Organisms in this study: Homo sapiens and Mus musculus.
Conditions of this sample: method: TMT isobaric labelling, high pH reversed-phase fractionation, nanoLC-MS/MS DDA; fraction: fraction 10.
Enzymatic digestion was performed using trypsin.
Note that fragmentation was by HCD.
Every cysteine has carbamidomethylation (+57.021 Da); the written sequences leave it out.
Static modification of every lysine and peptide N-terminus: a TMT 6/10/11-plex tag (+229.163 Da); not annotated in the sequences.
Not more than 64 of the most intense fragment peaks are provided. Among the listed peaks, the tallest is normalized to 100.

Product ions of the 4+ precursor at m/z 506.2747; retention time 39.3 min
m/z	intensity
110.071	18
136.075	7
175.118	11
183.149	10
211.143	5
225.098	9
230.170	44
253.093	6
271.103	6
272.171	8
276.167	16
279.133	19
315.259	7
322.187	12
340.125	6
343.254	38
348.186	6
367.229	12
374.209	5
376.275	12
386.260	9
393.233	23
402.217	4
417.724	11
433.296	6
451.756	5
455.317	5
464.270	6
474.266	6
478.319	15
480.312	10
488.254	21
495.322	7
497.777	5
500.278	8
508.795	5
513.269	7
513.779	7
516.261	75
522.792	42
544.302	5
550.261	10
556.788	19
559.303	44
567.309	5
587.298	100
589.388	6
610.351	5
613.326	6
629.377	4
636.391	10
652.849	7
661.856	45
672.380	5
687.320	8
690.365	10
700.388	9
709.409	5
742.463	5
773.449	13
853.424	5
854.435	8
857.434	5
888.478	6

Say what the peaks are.
y2 = 279.133; y3 = 636.391; y4 = 773.449; y5 = 888.478; y6 2+ = 513.269; y7 2+ = 556.788; y8 2+ = 613.326; y9 2+ = 661.856; b2 = 402.217; b3 = 516.261; b4 = 587.298; b5 = 700.388; y9-H2O 2+ = 652.849; a4 = 559.303; int(IP-CO) = 183.149; int(IP) = 211.143; int(SH) = 225.098; int(HD) = 253.093; int(SHD) = 340.125; int(KP) = 455.317; int(HK) = 495.322; int(PLSHD) = 550.261; int(DHK) = 610.351; int(PLSHDH) = 687.320; immonium H = 110.071; immonium Y = 136.075; tag ion = 230.170

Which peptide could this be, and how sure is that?
#1 DGNAIPLSHDHKPY | 99%

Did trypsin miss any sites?
Missed sites: 0.